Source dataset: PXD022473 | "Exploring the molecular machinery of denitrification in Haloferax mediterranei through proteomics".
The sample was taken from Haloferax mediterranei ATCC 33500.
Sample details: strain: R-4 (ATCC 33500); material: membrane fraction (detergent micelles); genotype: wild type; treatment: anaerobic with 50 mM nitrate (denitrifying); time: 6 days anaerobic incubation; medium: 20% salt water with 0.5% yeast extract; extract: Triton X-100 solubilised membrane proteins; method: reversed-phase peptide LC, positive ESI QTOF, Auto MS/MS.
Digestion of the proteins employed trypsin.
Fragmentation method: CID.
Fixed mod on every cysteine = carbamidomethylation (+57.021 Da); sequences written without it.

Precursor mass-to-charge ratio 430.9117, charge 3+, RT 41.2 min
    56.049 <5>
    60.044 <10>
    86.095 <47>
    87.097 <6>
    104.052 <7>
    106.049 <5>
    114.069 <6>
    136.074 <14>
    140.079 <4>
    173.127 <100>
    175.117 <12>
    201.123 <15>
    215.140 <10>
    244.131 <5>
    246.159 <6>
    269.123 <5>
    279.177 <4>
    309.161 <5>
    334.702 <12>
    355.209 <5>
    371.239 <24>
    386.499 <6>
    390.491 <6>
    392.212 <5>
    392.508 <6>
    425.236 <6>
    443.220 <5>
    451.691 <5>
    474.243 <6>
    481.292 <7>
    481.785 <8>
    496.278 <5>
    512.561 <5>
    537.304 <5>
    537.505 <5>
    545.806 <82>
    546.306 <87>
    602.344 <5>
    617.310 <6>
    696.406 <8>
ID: SIERPLYSVAR
Certainty: 0.99
Modifications: none | Elemental formula: C57H95N17O17 | Error: +3.2 ppm | Explained intensity: 70% | Bonds covered: 6 of 10 | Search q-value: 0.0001 | Observed mass: 1289.713 Da
Explained peaks: a1 at 60.04, imm L/I at 86.10, imm L/I isotope at 87.10, imm Y at 136.07, a2 at 173.13, y1 at 175.12, b2 at 201.12, y2 at 246.16, p-NH3+++ at 425.24, y8++ at 481.29, y9++ at 545.81, y9++ isotope at 546.31, y10++ at 602.34, b6 at 696.41